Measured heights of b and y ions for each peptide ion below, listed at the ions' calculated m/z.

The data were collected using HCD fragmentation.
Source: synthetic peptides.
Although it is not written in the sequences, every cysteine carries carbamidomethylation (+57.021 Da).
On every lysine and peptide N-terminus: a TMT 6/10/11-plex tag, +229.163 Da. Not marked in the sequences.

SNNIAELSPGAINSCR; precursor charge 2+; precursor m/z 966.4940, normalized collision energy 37
175.119 34 y1
317.202 30 b1
335.150 10 y2
422.182 13 y3
431.245 33 b2
536.225 15 y4
545.288 99 b3
649.309 9 y5
658.372 63 b4
720.346 4 y6
729.409 54 b5
777.367 6 y7
858.452 100 b6
874.420 70 y8
961.452 48 y9
971.536 47 b7
1058.568 48 b8
1074.536 51 y10
1203.579 28 y11
1212.642 7 b10
1274.616 73 y12
1283.679 10 b11
1387.700 19 y13
1396.763 4 b12
1501.743 12 y14
1615.786 9 y15
1757.869 7 b15

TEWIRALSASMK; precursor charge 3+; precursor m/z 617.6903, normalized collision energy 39
331.218 17 b1
376.276 95 y1
458.266 34 b5^2
460.260 77 b2
493.785 4 b6^2
507.316 36 y2
546.823 8 y8^2
550.327 10 b7^2
593.843 7 b8^2
594.348 72 y3
629.361 3 b9^2
646.340 100 b3
665.385 45 y4
672.877 16 b10^2
696.405 35 y10^2
738.398 9 b11^2
752.417 77 y5
759.424 41 b4
760.926 13 y11^2
865.501 31 y6
915.525 6 b5
936.539 39 y7
1186.678 6 b8
1344.747 6 b10
1475.788 7 b11

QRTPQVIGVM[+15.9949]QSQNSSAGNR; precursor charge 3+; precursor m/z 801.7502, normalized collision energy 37
175.119 29 y1
257.669 11 b2^2
289.162 5 y2
308.192 5 b3^2
346.183 16 y3
356.719 6 b4^2
358.229 7 b1
417.220 18 y4
420.748 48 b5^2
470.282 71 b6^2
504.252 21 y5
514.330 7 b2
526.824 54 b7^2
555.335 100 b8^2
591.284 23 y6
604.869 60 b9^2
678.387 11 b10^2
705.327 40 y7
742.416 5 b11^2
833.386 29 y8
840.489 15 b5
920.418 56 y9
939.557 20 b6
1048.477 23 y10
1052.641 14 b7
1109.663 21 b8

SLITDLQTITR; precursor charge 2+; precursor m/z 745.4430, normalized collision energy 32
175.119 17 y1
276.167 4 y2
317.202 21 b1
389.251 3 y3
430.286 26 b2
490.298 4 y4
543.370 27 b3
618.357 4 y5
644.418 9 b4
731.441 100 y6
759.445 97 b5
846.468 9 y7
872.529 15 b6
947.516 27 y8
1000.588 14 b7
1060.600 19 y9
1101.635 11 b8
1173.684 16 y10
1214.719 3 b9
1315.767 8 b10